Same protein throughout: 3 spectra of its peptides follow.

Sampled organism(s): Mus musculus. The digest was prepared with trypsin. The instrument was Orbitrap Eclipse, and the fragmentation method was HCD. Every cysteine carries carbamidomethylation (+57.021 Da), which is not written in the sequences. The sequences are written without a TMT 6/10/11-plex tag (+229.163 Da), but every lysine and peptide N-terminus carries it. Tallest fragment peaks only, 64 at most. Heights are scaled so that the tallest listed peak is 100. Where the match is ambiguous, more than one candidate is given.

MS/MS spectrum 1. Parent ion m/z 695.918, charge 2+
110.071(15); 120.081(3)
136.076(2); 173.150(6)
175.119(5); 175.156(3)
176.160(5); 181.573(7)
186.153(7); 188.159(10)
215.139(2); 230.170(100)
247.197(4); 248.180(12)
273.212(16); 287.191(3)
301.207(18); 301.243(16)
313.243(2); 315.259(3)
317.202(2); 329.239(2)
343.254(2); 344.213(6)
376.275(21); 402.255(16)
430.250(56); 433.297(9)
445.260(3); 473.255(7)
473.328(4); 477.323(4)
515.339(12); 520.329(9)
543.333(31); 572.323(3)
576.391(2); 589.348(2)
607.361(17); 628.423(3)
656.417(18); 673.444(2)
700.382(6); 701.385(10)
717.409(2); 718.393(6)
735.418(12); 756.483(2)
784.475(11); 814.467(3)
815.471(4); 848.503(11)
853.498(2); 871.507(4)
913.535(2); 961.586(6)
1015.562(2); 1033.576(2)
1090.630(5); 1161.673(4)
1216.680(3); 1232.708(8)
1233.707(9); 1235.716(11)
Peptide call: AEILQSSGK (0.99)
Annotation:
230.170  whole tag
273.212  a1
301.207  b1
376.275  y1
402.255  a2
430.250  b2
433.297  y2
515.339  a3
520.329  y3
543.333  b3
589.348  y4-H2O
607.361  y4
628.423  a4
656.417  b4
717.409  y5-H2O
718.393  y5-NH3
735.418  y5
756.483  a5
784.475  b5
848.503  y6
853.498  b6-H2O
871.507  b6
961.586  y7
1015.562  b8
1090.630  y8

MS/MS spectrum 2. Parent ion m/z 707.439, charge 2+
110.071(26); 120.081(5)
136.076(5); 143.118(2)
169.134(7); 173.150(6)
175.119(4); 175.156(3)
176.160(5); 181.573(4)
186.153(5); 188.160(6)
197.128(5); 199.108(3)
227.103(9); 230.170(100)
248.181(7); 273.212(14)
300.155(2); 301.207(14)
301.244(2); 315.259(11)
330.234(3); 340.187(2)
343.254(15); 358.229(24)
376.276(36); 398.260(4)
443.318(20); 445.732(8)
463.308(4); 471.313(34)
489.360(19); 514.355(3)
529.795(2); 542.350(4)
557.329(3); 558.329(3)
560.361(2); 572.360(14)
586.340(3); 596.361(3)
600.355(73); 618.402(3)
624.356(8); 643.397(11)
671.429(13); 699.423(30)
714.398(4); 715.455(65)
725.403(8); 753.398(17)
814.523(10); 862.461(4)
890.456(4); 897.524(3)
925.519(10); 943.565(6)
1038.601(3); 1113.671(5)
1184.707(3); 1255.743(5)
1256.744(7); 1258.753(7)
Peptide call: AGIEVPEIK (0.99)
Annotation:
169.134  internal VP-CO
197.128  internal VP
199.108  internal PE-CO
227.103  internal PE
230.170  whole tag
273.212  a1
300.155  internal GIE
301.207  b1
330.234  a2
340.187  internal PEI
358.229  b2
376.276  y1
443.318  a3
471.313  b3
489.360  y2
572.360  a4
600.355  b4
618.402  y3
671.429  a5
699.423  b5
715.455  y4
814.523  y5
897.524  a7
925.519  b7
943.565  y6
1038.601  b8
1113.671  y8

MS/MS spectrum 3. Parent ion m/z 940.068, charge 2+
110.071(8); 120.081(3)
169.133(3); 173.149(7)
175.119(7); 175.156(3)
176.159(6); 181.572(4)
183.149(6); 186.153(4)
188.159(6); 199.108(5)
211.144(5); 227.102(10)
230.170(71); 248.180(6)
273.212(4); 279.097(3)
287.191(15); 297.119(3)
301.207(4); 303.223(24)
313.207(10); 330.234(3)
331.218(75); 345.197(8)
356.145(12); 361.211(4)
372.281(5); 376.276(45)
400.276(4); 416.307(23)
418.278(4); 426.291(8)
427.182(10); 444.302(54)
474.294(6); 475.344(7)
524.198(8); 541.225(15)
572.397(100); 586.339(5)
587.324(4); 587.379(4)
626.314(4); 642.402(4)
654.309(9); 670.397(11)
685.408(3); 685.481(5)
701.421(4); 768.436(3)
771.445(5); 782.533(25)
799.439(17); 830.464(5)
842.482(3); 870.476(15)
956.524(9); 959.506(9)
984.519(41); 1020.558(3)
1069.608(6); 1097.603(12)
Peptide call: TIPEEANIPIPVK (0.99)
Annotation:
183.149  internal IP-CO
199.108  internal PE-CO
211.144  internal IP
227.102  internal PE
230.170  whole tag
303.223  a1
331.218  b1
356.145  internal PEE
376.276  y1
416.307  a2
426.291  b2-H2O
427.182  internal PEEA
444.302  b2
475.344  y2
541.225  internal PEEAN
572.397  y3
642.402  a4
654.309  internal PEEANI
670.397  b4
685.481  y4
771.445  a5
782.533  y5
799.439  b5
842.482  a6
870.476  b6
956.524  a7
984.519  b7
1069.608  a8
1097.603  b8

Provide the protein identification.
Peptidyl-glycine alpha-amidating monooxygenase (Pam, P97467).

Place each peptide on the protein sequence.
TIPEEANIPIPVK (344-356), AEILQSSGK (570-578), AGIEVPEIK (826-834).

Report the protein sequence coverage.
In residues: 31 of 979, or 3%.